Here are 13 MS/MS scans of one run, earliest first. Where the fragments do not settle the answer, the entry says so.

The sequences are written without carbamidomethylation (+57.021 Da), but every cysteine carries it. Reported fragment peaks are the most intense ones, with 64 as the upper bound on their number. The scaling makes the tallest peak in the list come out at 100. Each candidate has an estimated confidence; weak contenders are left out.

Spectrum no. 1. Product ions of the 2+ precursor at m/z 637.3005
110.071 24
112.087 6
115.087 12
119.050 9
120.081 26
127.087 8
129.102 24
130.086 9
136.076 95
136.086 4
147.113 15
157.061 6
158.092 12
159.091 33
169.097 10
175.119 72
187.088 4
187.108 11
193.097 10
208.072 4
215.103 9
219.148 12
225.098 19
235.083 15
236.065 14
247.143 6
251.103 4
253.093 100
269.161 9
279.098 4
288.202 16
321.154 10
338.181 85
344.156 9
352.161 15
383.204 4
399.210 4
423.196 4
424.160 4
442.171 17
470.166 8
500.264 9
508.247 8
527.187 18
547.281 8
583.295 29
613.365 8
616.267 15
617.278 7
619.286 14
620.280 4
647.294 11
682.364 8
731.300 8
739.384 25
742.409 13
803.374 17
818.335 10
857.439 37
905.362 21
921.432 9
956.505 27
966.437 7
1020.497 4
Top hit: DHVDELM[Oxidation]EIR via the M+1 peak (confidence 50%)
Peak labels: 110.071: imm H, 112.087: imm R-NH3, 158.092: y1-NH3, 175.119: y1, 225.098: a2, 235.083: b2-H2O, 253.093: b2, 288.202: y2, 352.161: b3, 613.365: y5-CH4SO, 742.409: y6-CH4SO, 857.439: y7-CH4SO, 921.432: y7, 956.505: y8-CH4SO, 1020.497: y8

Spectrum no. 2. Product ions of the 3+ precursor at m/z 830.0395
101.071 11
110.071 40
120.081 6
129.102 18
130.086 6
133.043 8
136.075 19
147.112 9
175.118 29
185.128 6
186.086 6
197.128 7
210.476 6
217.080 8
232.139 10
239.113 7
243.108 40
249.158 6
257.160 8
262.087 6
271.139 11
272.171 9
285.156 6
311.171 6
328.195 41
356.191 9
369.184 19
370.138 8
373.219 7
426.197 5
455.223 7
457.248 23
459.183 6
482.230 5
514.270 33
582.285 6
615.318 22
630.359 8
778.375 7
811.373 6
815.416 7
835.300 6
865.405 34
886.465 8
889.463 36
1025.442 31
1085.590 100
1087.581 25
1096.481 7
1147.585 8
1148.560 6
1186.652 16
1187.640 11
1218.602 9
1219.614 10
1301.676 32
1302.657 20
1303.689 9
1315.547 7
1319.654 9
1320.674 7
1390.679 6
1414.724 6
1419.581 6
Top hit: GSGNAIVVTSENM[Oxidation]NACSYTGPGAGR via the M+2 peak (confidence 75%) or GSGNAIVVTSEN[Deamidated]M[Oxidation]NACSYTGPGAGR via the M+1 peak (confidence 5%) or GSGNAIVVTSENM[Oxidation]N[Deamidated]ACSYTGPGAGR via the M+1 peak (confidence 5%)
Peak labels (best match): 133.043: imm C(cam), 136.075: imm Y, 175.118: y1, 186.086: int GAG, 232.139: y2, 243.108: int GNA, 356.191: int GNAI, 370.138: b5-NH3, 457.248: y5, 482.230: b6-H2O, 514.270: y6, 582.285: b7-NH3, 615.318: y7, 778.375: y8, 865.405: y9, 886.465: b10, 1025.442: y10, 1096.481: y11

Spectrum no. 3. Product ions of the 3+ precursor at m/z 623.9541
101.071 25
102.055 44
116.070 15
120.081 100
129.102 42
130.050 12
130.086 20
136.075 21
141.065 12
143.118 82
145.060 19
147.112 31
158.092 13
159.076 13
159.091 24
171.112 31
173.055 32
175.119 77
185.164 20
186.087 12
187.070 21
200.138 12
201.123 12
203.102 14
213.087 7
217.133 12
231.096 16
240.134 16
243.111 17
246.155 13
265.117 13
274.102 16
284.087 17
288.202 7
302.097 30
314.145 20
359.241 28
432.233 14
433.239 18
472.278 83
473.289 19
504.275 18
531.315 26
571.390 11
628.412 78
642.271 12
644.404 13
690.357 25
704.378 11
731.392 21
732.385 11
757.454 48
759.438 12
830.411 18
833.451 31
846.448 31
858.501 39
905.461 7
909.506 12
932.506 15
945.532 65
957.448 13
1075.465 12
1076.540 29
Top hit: EKESADPFAGM[Oxidation]WAGSAAK via the M+1 peak (confidence 60%)
Peak labels: 102.055: a1, 120.081: imm F, 129.102: y1-H2O, 130.086: y1-NH3, 147.112: y1, 159.091: imm W, 200.138: y2-H2O, 201.123: y2-NH3, 240.134: b2-H2O, 274.102: int SAD, 433.239: y5, 504.275: y6, 642.271: b6-H2O, 690.357: y7, 830.411: y9-CH4SO, 957.448: b9-H2O

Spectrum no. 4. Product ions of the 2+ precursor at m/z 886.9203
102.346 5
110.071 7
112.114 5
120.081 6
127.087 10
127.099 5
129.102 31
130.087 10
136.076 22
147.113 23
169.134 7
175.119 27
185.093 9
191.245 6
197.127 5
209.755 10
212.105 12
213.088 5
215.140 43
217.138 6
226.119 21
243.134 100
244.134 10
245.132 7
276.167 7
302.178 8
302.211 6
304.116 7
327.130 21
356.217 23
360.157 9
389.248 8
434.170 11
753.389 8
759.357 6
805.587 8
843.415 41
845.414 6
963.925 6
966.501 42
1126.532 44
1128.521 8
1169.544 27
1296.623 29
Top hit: LELMDPNDPQVQEDK via the M+2 peak (confidence 80%)
Peak labels: 129.102: y1-H2O, 130.087: y1-NH3, 147.113: y1, 215.140: a2, 243.134: b2, 327.130: int DPN, 356.217: b3, 360.157: int LMD, 843.415: y7, 1169.544: y10

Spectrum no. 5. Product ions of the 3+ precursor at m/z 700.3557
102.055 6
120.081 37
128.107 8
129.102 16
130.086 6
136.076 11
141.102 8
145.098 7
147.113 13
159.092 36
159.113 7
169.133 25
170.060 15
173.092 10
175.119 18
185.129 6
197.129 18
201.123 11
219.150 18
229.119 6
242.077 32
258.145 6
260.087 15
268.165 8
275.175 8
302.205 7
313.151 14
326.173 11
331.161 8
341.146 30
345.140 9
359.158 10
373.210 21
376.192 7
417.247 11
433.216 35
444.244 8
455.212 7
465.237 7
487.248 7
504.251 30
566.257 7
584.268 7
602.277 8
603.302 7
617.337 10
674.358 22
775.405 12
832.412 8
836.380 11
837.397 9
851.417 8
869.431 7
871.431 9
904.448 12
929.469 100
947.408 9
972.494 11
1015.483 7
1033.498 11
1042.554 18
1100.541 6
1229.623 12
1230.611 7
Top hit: TAGDVGTPVAPVEETGLAGSGGR via the M+1 peak (confidence 99%)
Peak labels: 102.055: imm E, 145.098: a2, 173.092: b2, 175.119: y1, 258.145: int VGT, 268.165: int PVA, 326.173: int PVE, 345.140: b4, 376.192: y4, 433.216: y5, 455.212: int PVEE, 504.251: y6, 584.268: b7-H2O, 602.277: b7, 617.337: y7, 674.358: y8, 775.405: y9, 851.417: b10-H2O, 869.431: b10, 904.448: y10, 1015.483: y11-H2O, 1033.498: y11, 1229.623: y13

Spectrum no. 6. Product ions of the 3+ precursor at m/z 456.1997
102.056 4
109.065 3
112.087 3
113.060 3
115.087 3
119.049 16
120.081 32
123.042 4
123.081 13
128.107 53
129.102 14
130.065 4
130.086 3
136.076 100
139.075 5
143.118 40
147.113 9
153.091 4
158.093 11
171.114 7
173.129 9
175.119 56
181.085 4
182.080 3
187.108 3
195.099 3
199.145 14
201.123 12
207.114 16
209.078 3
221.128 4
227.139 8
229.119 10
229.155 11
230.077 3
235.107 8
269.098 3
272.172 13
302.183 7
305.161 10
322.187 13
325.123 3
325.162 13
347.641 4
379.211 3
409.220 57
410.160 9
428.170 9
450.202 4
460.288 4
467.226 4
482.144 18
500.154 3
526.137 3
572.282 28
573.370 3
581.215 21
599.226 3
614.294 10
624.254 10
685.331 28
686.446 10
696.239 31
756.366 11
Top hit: AVGDDVDVYSFR with an aluminium ion in place of three protons (+23.958 Da) (unlocalised) (confidence 90%)
Peak labels: 112.087: imm R-NH3, 120.081: imm F, 136.076: imm Y, 143.118: a2, 158.093: y1-NH3, 171.114: b2, 175.119: y1, 207.114: int SF-CO, 235.107: int SF, 305.161: y2-NH3, 322.187: y2, 409.220: y3, 482.144: b5, 572.282: y4, 581.215: b6, 696.239: b7

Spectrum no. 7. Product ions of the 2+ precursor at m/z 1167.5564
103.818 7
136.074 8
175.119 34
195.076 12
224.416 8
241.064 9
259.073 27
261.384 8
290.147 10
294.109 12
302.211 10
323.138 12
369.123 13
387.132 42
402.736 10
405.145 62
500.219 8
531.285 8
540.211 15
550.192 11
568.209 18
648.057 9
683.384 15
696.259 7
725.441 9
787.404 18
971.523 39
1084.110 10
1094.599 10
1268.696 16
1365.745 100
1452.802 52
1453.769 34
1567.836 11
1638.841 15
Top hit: [Acetyl]-M[Oxidation]SQYQADSPPSLALQQQIDR (confidence 90%)
Peak labels: 136.074: imm Y, 175.119: y1, 259.073: b2-H2O, 290.147: y2, 387.132: b3-H2O, 405.145: b3, 531.285: y4, 540.211: a4, 550.192: b4-H2O, 568.209: b4, 683.384: y12^2, 696.259: b5, 787.404: y6, 971.523: y8, 1268.696: y11, 1365.745: y12, 1452.802: y13, 1567.836: y14, 1638.841: y15

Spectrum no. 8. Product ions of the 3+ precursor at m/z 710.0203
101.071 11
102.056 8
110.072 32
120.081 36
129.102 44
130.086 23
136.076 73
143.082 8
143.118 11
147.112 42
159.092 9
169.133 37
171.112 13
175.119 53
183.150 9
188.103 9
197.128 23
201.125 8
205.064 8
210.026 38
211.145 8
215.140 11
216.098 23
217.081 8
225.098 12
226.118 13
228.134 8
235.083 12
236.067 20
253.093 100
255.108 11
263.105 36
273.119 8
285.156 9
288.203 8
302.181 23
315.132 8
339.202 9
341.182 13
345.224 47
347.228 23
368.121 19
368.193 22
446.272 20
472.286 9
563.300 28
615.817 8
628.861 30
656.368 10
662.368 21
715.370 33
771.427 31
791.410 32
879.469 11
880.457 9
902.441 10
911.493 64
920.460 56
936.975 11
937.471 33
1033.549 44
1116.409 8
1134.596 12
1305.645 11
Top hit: DHDTDGLDISIMRPVDAVR via the M+3 peak (confidence 90%)
Peak labels: 110.072: imm H, 175.119: y1, 225.098: a2, 235.083: b4^2, 253.093: b2, 345.224: y3, 368.121: b3, 628.861: y11^2, 656.368: y6, 771.427: y14^2, 879.469: y16^2, 936.975: y17^2, 937.471: y17^2+i

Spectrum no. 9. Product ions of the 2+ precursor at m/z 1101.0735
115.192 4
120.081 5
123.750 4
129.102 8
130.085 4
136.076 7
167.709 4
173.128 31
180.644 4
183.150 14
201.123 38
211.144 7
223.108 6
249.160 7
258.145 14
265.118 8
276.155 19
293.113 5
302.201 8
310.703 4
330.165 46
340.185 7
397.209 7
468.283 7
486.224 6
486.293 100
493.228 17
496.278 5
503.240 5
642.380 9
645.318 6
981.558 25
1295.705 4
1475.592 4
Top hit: SLEYIGLEEGQPLEGVPIEK via the M+1 peak (confidence 90%)
Peak labels: 129.102: y1-H2O, 130.085: y1-NH3, 136.076: imm Y, 173.128: a2, 183.150: int PL-CO, 201.123: b2, 211.144: int PL, 258.145: y2-H2O, 265.118: int EY-CO, 276.155: y2, 293.113: int EY, 330.165: b3, 340.185: int PLE, 397.209: int PLEG, 468.283: y4-H2O, 486.293: y4, 493.228: b4, 496.278: int PLEGV, 642.380: y6, 645.318: b6-H2O, 981.558: y9

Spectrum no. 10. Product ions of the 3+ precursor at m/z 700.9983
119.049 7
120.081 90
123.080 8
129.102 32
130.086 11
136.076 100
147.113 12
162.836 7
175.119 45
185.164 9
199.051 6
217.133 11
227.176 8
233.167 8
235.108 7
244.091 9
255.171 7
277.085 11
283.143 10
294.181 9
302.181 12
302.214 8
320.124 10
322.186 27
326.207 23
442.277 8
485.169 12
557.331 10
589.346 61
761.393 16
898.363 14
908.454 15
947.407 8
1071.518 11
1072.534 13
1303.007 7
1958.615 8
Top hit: EPM[Oxidation]EIENGIYFGDFPAVR via the M+1 peak (confidence 90%)
Peak labels: 120.081: imm F, 136.076: imm Y, 175.119: y1, 244.091: int EN, 277.085: int M[Oxidation]E, 320.124: int FGD, 442.277: y4, 485.169: b4-H2O, 589.346: y5, 761.393: y7, 898.363: b8-H2O, 908.454: y8, 1071.518: y9

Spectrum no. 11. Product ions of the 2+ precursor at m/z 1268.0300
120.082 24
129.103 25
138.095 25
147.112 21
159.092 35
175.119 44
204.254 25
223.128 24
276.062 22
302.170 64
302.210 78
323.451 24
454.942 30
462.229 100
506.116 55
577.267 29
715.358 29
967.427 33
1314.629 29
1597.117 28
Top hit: CDDDVDFTHSLYVDQFDWEK via the M+1 peak (confidence 90%)
Peak labels: 120.082: imm F, 129.103: y1-H2O, 147.112: y1, 159.092: imm W, 276.062: b2, 462.229: y3, 506.116: b4, 577.267: y4, 967.427: y7

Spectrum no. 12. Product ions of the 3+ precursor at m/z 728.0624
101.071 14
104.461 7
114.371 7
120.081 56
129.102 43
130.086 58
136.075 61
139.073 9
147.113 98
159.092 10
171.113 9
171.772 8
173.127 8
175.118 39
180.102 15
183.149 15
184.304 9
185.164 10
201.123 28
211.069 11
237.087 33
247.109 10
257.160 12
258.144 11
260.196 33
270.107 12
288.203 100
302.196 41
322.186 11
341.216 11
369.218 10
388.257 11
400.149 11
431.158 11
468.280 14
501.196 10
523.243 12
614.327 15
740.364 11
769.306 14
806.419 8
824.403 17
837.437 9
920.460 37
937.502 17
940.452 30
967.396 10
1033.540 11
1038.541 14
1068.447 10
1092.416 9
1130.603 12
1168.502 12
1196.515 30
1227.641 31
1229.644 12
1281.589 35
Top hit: SAQTPTGIVVPPISTSIEDLR via the M+1 peak (confidence 90%)
Peak labels: 101.071: imm Q, 175.118: y1, 270.107: b3-NH3, 288.203: y2, 468.280: int PTGIV, 614.327: y11^2, 837.437: b9-H2O, 920.460: y8, 937.502: b10-NH3, 1033.540: y9, 1038.541: y20-H2O^2, 1130.603: y10, 1227.641: y11

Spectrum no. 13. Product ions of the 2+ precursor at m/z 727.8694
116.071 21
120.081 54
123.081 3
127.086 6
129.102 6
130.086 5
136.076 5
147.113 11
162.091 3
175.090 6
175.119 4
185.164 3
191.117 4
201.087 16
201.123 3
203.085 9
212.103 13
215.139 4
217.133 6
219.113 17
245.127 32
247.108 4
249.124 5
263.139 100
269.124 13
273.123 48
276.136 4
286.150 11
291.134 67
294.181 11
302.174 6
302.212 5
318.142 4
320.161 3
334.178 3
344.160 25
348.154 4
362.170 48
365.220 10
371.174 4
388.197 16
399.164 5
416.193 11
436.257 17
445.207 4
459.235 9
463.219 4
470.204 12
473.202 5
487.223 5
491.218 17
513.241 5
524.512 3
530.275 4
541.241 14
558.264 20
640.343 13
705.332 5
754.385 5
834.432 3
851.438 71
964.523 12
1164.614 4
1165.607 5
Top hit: [Acetyl]-TFAEIPNGFAAFK (confidence 90%)
Peak labels: 116.071: a1, 120.081: imm F, 129.102: y1-H2O, 130.086: y1-NH3, 147.113: y1, 191.117: int FA-CO, 201.087: int AE, 212.103: int PN, 219.113: int FA, 263.139: a2, 269.124: int PNG, 273.123: b2-H2O, 276.136: int GFA, 291.134: b2, 294.181: y2, 334.178: a3, 344.160: b3-H2O, 348.154: int FAE, 362.170: b3, 365.220: y3, 416.193: int PNGF, 436.257: y4, 463.219: a4, 473.202: b4-H2O, 491.218: b4, 558.264: int PNGFAA, 640.343: y6, 754.385: y7, 851.438: y8, 964.523: y9, 1164.614: y11

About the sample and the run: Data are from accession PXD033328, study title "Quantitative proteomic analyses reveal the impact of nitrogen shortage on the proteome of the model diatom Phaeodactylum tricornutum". Taxonomy: Phaeodactylum tricornutum. The sample: strain: Pt1 CCMP2561; material: cells; time: 7 days. Proteins were subjected to digestion with trypsin. Instrument = Q Exactive HF; fragmentation = HCD.